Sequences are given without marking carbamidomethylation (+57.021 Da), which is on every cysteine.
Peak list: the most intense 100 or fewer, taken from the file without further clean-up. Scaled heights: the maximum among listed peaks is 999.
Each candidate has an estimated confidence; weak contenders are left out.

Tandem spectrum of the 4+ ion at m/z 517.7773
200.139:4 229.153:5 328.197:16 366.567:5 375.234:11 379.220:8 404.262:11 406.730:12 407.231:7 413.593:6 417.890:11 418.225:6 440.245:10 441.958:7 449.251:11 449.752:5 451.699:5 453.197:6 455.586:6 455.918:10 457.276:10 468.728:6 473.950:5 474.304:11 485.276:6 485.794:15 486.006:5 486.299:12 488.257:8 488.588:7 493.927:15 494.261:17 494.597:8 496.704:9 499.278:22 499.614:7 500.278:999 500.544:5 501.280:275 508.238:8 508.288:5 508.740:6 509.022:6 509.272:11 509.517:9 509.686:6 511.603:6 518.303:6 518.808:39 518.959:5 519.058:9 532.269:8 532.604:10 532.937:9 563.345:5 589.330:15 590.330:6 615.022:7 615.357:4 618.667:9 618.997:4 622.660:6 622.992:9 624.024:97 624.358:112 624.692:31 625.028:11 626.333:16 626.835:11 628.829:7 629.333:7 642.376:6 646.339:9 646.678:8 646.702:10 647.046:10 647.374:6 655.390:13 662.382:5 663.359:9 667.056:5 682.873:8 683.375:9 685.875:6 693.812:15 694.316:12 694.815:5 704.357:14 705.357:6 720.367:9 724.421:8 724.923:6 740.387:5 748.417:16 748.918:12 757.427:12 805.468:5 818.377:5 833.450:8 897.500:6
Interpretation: KGGLRYHPQVDLDDVRSL (90%)
Calculated mass: 2067.0861 Da | Explained intensity: 12% | Backbone bonds with an ion: 7 of 17 | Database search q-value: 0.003 | Source protein: Glutamate dehydrogenase (CHLRE_05g232150v5, A0A2K3DS23) | Residues: 103-120 | Organism: Chlamydomonas reinhardtii | Precursor neutral mass: 2067.080 Da
Annotated peaks: [(494.261, "b13^3+ M+1"), (626.333, "b11^2+"), (589.330, "y5"), (493.927, "b13^3+"), (704.357, "y6"), (406.730, "b7^2+"), (417.890, "b11^3+"), (626.835, "b11^2+ M+1"), (474.304, "y4"), (375.234, "y3"), (532.604, "b14^3+ M+1"), (457.276, "y4-17"), (455.918, "b12^3+ M+1"), (532.937, "b14^3+ M+2"), (646.339, "b17^3+"), (683.375, "b12^2+ M+1"), (646.678, "b17^3+ M+1"), (682.873, "b12^2+"), (532.269, "b14^3+"), (494.597, "b13^3+ M+2"), (407.231, "b7^2+ M+1"), (629.333, "y11^2+ M+1"), (628.829, "y11^2+"), (455.586, "b12^3+"), (705.357, "y6 M+1"), (418.225, "b11^3+ M+1"), (590.330, "y5 M+1"), (740.387, "b13^2+")]

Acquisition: organism=Chlamydomonas reinhardtii. The sample was digested using chymotrypsin. Setup: Orbitrap Fusion Lumos, CID.